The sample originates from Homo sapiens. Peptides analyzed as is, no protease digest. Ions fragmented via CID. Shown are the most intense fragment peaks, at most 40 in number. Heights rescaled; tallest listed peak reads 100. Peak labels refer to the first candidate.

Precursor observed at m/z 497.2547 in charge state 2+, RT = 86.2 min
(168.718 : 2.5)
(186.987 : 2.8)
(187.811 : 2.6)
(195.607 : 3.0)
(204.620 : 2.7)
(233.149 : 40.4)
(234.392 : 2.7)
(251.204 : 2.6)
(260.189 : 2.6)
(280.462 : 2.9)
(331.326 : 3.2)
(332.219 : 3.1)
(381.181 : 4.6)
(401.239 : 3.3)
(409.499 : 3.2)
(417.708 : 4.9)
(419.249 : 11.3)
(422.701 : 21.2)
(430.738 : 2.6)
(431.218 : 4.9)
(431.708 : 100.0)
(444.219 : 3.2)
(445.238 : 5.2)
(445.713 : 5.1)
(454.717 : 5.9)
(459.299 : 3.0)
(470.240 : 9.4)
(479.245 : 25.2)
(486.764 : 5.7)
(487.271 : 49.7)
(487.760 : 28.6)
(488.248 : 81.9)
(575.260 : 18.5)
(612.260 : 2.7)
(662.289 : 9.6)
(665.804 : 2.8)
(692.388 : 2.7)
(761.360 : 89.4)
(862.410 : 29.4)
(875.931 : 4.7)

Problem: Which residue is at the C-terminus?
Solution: Leucine or isoleucine (L/I)

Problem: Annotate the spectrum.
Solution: {"y2": 233.149, "y3": 332.219, "b7^2": 381.181, "y4-H2O": 401.239, "y4": 419.249, "b8-H2O^2": 422.701, "y8-H2O^2": 430.738, "b8^2": 431.708, "b4": 444.219, "prec-H2O^2": 488.248, "b5": 575.260, "b6": 662.289, "b7": 761.360, "b8": 862.410}

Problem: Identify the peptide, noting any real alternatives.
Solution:
1. DRTAMSVTL (99%)

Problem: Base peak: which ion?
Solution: That's b8^2 at m/z 431.708, in other words the first 8 residues (DRTAMSVT), charge 2+.